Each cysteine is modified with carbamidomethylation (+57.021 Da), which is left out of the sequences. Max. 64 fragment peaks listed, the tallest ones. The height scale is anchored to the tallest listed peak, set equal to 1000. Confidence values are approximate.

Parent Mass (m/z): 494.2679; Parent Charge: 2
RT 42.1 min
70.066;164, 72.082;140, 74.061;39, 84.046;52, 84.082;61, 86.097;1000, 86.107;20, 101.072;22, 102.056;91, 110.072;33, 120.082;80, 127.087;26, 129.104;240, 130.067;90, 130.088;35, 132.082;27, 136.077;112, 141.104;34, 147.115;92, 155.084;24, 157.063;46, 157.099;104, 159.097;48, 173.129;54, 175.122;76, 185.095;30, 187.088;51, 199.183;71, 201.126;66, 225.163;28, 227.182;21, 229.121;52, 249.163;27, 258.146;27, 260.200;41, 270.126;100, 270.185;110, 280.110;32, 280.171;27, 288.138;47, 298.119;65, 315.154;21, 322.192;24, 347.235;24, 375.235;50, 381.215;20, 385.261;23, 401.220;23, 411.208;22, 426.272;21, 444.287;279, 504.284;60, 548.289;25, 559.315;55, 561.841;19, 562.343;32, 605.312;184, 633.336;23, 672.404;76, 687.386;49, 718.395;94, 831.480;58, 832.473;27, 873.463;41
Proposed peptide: EWLDPSIK - almost certain
Modifications: none
Formula: C46H70N10O14
Calculated monoisotopic mass: 986.5073 Da
Share of listed intensity explained: 58%
Backbone bonds with an ion: 6 of 7
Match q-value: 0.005
Protein: Cell division cycle 5-like protein (CDC5L, Q99459)
Location: 52-59
Protein's organism: Homo sapiens
Order not shown by the fragments: E1-W2
Ion assignments:
70.066;164 immonium P, 72.082;140 ?, 74.061;39 ?, 84.046;52 immonium E-H2O, 84.082;61 immonium K-NH3, 86.097;1000 immonium L/I, 86.107;20 ?, 101.072;22 ?, 102.056;91 a1, 110.072;33 ?, 120.082;80 ?, 127.087;26 ?, 129.104;240 y1-H2O, 130.067;90 ?, 130.088;35 y1-NH3, 132.082;27 ?, 136.077;112 ?, 141.104;34 ?, 147.115;92 y1, 155.084;24 ?, 157.063;46 ?, 157.099;104 int PS-CO, 159.097;48 immonium W, 173.129;54 int SI-CO, 175.122;76 ?, 185.095;30 int PS, 187.088;51 ?, 199.183;71 ?, 201.126;66 int SI, 225.163;28 ?, 227.182;21 ?, 229.121;52 int LD, 249.163;27 ?, 258.146;27 ?, 260.200;41 y2, 270.126;100 ?, 270.185;110 ?, 280.110;32 ?, 280.171;27 ?, 288.138;47 a2, 298.119;65 b2-H2O, 315.154;21 ?, 322.192;24 ?, 347.235;24 y3, 375.235;50 ?, 381.215;20 ?, 385.261;23 ?, 401.220;23 a3, 411.208;22 b3-H2O, 426.272;21 y4-H2O, 444.287;279 y4, 504.284;60 ?, 548.289;25 ?, 559.315;55 y5, 561.841;19 ?, 562.343;32 ?, 605.312;184 ?, 633.336;23 ?, 672.404;76 y6, 687.386;49 ?, 718.395;94 ?, 831.480;58 ?, 832.473;27 ?, 873.463;41 ?

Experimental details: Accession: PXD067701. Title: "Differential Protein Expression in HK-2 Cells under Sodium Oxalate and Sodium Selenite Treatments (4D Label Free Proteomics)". The sample was taken from Homo sapiens. Sample details: strain: HK-2; material: cells. Enzyme: trypsin. Spectra were acquired by HCD fragmentation; the instrument was Q Exactive.